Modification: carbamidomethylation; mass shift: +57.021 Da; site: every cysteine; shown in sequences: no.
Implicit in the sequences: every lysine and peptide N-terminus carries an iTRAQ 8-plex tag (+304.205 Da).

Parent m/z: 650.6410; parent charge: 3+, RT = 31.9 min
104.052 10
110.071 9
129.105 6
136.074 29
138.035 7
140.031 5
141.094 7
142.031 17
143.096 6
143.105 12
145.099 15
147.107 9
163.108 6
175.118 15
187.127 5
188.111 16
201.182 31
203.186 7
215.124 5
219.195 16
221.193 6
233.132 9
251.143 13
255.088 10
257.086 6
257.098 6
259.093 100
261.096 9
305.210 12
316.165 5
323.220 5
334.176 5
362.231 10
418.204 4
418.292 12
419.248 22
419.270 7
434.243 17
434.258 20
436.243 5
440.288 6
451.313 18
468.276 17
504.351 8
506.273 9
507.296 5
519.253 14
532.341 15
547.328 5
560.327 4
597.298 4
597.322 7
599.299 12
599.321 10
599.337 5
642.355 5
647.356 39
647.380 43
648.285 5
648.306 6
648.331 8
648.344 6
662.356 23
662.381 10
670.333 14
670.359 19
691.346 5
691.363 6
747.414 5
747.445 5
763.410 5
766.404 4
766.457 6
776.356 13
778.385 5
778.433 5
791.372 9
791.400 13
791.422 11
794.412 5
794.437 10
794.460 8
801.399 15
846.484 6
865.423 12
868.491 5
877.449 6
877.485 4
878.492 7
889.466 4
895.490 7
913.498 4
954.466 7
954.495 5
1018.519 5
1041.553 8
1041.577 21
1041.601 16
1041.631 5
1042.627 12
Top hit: ELDEYMSSGQSMLR (0.99)
PTMs: only the fixed ones
Formula: C74[13C]7H132N21[15N]O29S2
Theoretical neutral mass: 1948.9177 Da
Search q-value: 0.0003
Precursor neutral mass: 1948.901 Da
Residues whose order the peaks leave open: L2-D3, G9-Q10, M12-L13
Marked peaks:
- Imm-M, 104.052
- Imm-Y, 136.074
- y1, 175.118
- intact tag, 305.210
- y3, 419.248
- b1, 434.258
- y4, 506.273
- b3, 662.356
- y6, 691.363
- a4, 763.410
- y7, 778.385
- b4, 791.400
- y8, 865.423
- b5, 954.466

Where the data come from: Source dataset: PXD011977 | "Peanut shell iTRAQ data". Species of origin: Arachis hypogaea. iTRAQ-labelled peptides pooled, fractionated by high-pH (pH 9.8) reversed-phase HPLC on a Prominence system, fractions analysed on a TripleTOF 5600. Sample conditions: run type: fraction series; material: shell; extract: high-pH reversed-phase peptide fraction; itraq channels: mixed treatment conditions. Proteolysis was carried out with trypsin. Data acquired on TripleTOF 5600.